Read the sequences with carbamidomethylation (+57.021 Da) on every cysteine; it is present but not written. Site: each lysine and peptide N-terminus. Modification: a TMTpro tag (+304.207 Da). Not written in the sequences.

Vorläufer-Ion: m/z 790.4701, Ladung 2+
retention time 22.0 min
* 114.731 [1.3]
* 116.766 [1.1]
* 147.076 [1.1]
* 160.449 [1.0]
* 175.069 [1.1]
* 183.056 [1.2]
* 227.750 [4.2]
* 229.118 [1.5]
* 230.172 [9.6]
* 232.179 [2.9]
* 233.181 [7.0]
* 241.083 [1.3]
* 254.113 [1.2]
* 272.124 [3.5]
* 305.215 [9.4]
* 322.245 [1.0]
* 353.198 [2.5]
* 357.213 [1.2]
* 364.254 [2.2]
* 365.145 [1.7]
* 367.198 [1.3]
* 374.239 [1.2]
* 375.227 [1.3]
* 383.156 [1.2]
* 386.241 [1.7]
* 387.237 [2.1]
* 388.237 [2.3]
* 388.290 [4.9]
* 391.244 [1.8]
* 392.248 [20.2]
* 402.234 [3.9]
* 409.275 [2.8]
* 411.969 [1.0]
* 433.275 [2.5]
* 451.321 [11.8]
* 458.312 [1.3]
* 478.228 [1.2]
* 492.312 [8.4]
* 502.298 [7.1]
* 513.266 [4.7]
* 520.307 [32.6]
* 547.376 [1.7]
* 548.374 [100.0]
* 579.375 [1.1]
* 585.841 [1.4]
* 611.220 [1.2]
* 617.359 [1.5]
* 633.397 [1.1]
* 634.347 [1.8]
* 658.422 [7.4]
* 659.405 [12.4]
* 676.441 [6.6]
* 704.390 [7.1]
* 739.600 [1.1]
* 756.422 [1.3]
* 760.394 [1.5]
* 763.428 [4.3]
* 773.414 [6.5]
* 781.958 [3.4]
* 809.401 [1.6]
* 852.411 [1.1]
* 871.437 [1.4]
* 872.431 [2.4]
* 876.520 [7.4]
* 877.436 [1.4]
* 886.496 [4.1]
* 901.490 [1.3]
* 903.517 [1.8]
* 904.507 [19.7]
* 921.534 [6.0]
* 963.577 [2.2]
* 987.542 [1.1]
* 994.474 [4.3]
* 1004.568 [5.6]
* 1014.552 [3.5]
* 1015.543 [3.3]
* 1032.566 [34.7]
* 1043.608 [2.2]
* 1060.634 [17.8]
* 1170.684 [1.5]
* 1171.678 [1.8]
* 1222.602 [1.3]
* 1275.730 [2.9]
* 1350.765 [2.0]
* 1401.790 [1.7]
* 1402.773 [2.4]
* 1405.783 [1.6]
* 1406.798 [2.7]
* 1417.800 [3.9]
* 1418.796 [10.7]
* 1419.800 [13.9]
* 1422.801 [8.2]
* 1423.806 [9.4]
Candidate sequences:
* SQPSSLQPK 0.99
Modified residues: only the fixed ones
Molecular formula: C57[13C]14H120N14[15N]4O21
Mass error: +1.9 ppm
Matched intensity: 65%
Bonds covered: 7 of 8
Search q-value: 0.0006
Protein match: Ubiquitin-associated protein 2 (UBAP2, Q5T6F2)
Protein's organism: Homo sapiens
Fragment assignments: 254.113 = int PSS-H2O; 272.124 = int PSS; 305.215 = intact tag; 364.254 = a1; 392.248 = b1; 451.321 = y1; 492.312 = a2; 502.298 = b2-H2O; 513.266 = int PSSLQ; 520.307 = b2; 548.374 = y2; 585.841 = y8-H2O²⁺; 617.359 = b3; 658.422 = y3-H2O; 659.405 = y3-NH3; 704.390 = b4; 773.414 = b5-H2O; 781.958 = precursor-NH3²⁺; 886.496 = b6-H2O; 904.507 = b6; 963.577 = y6; 1004.568 = a7; 1014.552 = b7-H2O; 1015.543 = b7-NH3; 1032.566 = b7; 1043.608 = y7-NH3; 1060.634 = y7; 1170.684 = y8-H2O; 1171.678 = y8-H2O 13C

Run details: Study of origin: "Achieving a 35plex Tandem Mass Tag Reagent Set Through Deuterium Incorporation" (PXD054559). The sample derives from Homo sapiens. Conditions of this sample: material: cells. Cleavage enzyme: trypsin. The spectra were recorded with HCD fragmentation.